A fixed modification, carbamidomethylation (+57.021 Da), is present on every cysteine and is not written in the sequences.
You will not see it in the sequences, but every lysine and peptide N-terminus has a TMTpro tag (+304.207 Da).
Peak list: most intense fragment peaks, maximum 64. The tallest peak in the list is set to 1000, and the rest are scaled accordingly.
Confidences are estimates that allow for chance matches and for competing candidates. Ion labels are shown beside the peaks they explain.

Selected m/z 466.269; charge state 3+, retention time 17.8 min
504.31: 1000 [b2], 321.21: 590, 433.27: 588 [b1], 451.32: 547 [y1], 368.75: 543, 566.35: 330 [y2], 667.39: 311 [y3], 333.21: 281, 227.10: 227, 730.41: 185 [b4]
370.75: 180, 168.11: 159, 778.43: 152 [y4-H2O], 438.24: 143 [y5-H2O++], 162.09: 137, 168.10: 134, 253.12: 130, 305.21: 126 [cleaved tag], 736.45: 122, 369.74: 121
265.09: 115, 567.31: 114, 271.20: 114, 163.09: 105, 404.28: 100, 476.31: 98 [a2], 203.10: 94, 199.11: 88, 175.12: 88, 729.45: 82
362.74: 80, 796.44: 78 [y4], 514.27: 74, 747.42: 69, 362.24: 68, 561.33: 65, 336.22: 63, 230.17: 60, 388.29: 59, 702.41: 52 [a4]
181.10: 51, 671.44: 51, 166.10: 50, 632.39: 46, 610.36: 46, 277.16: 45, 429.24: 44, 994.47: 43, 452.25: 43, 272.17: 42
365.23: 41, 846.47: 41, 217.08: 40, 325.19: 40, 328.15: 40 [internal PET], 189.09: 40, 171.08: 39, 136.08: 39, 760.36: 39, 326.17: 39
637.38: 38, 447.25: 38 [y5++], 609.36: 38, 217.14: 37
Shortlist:
  QAPETDK | very high, 99%
Modified residues: only the fixed ones
Calculated monoisotopic mass: 1395.7855 Da
Share of listed intensity explained: 42%
Cleavages seen: 6 of 6
Source protein: Protein LYRIC (Mtdh, Q80WJ7)
Observed mass: 1395.785 Da
Order not shown by the fragments: none

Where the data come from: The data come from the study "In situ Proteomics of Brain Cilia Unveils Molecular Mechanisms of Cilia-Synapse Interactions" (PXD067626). Source organism: Mus musculus. Sample details: extract: streptavidin-enriched biotinylated proteins; fraction: fraction 3. Proteolytic enzyme: trypsin. Peptides were fragmented with HCD.